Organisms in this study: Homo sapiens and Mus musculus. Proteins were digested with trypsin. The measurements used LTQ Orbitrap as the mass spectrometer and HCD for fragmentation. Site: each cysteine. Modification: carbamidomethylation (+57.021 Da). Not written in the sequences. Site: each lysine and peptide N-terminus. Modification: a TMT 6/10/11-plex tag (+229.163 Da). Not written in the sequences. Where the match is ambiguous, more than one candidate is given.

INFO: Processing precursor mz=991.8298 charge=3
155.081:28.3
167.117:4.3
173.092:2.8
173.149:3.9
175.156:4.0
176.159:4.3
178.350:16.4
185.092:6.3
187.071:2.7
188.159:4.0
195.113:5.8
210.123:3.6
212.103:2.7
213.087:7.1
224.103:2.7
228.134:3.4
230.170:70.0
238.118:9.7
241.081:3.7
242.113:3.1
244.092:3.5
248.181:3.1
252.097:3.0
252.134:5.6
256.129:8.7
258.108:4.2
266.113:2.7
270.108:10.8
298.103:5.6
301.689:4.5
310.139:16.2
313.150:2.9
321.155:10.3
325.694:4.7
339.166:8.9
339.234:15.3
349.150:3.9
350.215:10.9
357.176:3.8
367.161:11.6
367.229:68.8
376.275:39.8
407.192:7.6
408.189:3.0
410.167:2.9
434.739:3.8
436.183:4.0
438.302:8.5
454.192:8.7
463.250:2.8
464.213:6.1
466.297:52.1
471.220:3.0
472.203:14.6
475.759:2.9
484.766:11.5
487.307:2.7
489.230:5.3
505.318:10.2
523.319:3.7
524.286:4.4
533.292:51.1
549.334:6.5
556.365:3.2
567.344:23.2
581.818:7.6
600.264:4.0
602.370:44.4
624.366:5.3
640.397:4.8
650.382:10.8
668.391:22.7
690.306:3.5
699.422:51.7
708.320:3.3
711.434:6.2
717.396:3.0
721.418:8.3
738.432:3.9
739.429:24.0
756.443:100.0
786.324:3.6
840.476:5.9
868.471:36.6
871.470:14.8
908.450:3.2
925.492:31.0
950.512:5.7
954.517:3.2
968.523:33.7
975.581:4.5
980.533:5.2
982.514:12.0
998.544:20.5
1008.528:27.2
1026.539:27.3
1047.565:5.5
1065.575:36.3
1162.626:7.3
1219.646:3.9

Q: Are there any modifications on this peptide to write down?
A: The answer is no.

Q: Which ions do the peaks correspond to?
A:
ion	m/z
y1	376.275
y2	505.318
y3	602.370
y3(2+)	301.689
y4	699.422
y4(2+)	350.215
y5	756.443
y6	871.470
y7	968.523
y7(2+)	484.766
y8	1065.575
y8(2+)	533.292
y9	1162.626
y9(2+)	581.818
y10	1219.646
b1	367.229
b2	466.297
b3	567.344
b4	668.391
b5	739.429
b6	868.471
b6(2+)	434.739
b7	925.492
b7(2+)	463.250
b8	1026.539
y2-H2O	487.307
y5-H2O	738.432
y7-H2O	950.512
y7-H2O(2+)	475.759
y8-H2O	1047.565
y8-H2O(2+)	524.286
b3-H2O	549.334
b4-H2O	650.382
b4-H2O(2+)	325.694
b5-H2O	721.418
b8-H2O	1008.528
a1	339.234
a2	438.302
a4	640.397
a5	711.434
a6	840.476
a8	998.544
int(PG)	155.081
int(PP-CO)	167.117
int(TA)	173.092
int(PD-CO)	185.092
int(EG)	187.071
int(PP)	195.113
int(PD)	213.087
int(GTP-H2O)	238.118
int(DQ)	244.092
int(GPP)	252.134
int(GTP)	256.129
int(QE)	258.108
int(PDG)	270.108
int(PPD)	310.139
int(GTPG)	313.150
int(TPGT)	357.176
int(PPDG)	367.161
int(PPPD)	407.192
int(PPPDG)	464.213
int(PGTTD)	472.203
int(PGTTDQ)	600.264
tag ion	230.170

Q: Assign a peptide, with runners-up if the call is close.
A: HVTTAEGTPGTTDQEGPPPDGPPEK (secure, 99%)